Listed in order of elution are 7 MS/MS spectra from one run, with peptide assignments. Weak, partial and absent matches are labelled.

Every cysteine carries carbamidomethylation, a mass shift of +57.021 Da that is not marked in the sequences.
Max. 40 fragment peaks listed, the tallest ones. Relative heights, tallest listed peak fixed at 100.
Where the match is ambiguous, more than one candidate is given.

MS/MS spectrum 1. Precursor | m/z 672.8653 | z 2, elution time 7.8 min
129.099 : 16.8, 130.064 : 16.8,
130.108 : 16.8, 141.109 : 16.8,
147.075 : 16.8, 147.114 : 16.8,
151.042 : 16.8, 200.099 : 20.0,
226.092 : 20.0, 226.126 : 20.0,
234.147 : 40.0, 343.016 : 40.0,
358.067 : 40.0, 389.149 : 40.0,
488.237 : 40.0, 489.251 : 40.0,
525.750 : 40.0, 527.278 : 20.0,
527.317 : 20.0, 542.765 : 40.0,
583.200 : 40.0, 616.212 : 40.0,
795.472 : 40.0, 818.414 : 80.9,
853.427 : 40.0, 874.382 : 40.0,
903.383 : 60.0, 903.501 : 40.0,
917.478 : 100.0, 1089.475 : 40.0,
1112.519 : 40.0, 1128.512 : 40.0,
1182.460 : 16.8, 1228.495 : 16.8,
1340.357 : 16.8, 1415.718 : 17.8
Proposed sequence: unidentified

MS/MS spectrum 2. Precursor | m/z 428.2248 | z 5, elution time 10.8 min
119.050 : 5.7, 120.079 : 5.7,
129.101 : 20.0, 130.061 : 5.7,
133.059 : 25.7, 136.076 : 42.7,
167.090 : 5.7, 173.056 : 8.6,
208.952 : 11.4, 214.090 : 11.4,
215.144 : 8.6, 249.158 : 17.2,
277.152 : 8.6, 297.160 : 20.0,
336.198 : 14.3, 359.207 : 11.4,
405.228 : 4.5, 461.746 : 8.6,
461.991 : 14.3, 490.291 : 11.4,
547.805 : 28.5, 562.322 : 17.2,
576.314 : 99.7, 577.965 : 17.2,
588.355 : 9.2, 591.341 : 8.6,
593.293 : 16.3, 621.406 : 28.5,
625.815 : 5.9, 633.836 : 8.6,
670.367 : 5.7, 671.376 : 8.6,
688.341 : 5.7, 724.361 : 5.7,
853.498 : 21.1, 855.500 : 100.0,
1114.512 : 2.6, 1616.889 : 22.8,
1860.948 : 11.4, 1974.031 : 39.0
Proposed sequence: unassigned

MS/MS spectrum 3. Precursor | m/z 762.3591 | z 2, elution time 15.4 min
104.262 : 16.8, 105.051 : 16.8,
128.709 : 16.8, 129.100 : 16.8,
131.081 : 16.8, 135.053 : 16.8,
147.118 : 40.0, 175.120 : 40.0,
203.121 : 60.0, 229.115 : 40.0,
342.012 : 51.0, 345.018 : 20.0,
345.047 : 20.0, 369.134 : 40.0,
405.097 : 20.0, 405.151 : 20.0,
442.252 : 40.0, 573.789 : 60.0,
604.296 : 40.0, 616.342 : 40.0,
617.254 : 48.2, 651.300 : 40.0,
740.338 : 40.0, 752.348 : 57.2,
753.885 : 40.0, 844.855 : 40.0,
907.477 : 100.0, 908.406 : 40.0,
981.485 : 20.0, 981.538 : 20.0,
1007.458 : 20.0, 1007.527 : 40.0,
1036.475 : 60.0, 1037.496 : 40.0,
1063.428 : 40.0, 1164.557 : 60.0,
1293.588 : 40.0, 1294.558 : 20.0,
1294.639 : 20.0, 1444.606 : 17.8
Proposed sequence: MVEQEYQNDVIR (45%)
Explained peaks:
y1 175.120
a2 203.121
y9-H2O++ 573.789
y5 616.342
b5 617.254
y7 907.477
y9 1164.557
y10 1293.588

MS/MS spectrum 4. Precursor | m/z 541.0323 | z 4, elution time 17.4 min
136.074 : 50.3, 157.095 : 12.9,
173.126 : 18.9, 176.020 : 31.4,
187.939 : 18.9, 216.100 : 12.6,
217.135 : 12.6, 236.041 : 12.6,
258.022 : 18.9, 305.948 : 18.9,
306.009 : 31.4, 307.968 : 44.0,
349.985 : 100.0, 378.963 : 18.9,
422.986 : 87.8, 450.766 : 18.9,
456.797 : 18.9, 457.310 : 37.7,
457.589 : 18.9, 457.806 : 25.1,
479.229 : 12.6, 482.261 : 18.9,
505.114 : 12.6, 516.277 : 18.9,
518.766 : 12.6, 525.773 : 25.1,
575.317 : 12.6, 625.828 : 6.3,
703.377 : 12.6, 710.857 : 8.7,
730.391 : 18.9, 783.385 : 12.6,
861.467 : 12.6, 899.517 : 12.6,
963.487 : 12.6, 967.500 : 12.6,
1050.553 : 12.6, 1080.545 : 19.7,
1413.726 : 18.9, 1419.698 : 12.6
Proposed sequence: QKYISQYTVSPFATRPM[+15.9949]K (90%)
Explained peaks:
imm(Y) 136.074
y8++ 482.261
b4-NH3 516.277
y9++ 525.773
y10++ 575.317
y11++ 625.828
b6-H2O 730.391
y8-CH4SO 899.517
y9 1050.553
y12 1413.726

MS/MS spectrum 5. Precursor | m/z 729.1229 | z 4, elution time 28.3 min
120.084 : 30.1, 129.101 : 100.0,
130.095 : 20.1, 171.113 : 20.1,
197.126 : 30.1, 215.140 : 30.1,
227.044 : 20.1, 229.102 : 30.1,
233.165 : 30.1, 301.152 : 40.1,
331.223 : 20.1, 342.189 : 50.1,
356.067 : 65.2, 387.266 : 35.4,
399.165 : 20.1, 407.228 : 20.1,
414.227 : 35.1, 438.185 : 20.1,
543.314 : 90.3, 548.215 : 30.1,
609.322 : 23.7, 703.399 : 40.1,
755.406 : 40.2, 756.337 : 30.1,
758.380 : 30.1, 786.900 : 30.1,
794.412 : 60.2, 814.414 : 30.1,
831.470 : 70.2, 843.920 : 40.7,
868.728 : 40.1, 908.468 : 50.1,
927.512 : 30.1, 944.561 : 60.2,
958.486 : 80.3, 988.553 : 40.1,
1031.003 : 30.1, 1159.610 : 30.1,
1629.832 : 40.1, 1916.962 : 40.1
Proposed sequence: ATQLPMIVASSQGGMDIEGVAAKDPDAIK (90%)
Explained peaks:
y1-H2O 129.101
b3 301.152
b4 414.227
y5 543.314
b7 755.406
y15++ 786.900
y17++ 843.920
y16 1629.832

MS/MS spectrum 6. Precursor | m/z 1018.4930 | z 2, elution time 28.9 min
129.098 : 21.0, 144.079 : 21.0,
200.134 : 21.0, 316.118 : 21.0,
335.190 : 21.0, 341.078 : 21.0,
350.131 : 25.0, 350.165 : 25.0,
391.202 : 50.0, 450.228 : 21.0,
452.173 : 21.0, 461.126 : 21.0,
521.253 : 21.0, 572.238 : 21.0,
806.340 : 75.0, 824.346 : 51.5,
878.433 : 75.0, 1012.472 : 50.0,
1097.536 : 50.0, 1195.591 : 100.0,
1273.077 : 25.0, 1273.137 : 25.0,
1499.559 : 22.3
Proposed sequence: NIYEGTYVFAAGPTFETR (45%)
Explained peaks:
b3 391.202
b7-NH3 824.346
y8 878.433
y11 1195.591

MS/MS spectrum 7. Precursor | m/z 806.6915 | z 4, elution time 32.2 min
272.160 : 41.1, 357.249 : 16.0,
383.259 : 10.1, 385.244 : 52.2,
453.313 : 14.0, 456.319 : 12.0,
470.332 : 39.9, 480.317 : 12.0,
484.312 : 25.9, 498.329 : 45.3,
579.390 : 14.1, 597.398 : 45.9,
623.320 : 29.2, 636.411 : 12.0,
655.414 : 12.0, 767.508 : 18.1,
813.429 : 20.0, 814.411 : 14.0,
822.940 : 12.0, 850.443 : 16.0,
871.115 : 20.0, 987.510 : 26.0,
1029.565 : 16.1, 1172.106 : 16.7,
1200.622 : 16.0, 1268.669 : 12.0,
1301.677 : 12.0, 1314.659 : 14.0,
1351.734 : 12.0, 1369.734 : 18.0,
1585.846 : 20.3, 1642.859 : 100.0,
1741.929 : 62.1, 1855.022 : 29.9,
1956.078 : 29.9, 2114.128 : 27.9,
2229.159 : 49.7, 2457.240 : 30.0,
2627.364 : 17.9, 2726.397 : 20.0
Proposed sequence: unidentified

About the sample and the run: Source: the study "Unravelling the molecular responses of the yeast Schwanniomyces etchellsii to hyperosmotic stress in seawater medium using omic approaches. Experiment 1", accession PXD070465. Proteins were digested with trypsin. The mass spectrometer was TripleTOF 6600+.